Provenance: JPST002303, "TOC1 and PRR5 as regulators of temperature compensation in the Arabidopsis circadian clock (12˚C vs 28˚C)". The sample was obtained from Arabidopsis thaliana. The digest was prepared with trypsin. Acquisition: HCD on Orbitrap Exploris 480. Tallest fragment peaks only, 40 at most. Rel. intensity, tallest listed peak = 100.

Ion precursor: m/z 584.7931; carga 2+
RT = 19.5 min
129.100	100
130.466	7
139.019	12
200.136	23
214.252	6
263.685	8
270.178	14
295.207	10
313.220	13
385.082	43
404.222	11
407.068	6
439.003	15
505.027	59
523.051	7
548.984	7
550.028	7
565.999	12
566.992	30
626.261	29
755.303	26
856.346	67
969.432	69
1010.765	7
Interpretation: AKLTEGC(+57.02)SFR (90%)
Elemental formula: C49H81N15O16S | Monoisotopic mass: 1167.5706 Da | Mass error: +0.9 ppm | Cleavages seen: 4 of 9 | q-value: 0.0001 | Residues the ladder does not order: A1-K2, G6-R10
Peaks accounted for: 200.136 b2; 295.207 b3-H2O; 313.220 b3; 626.261 y5; 755.303 y6; 856.346 y7; 969.432 y8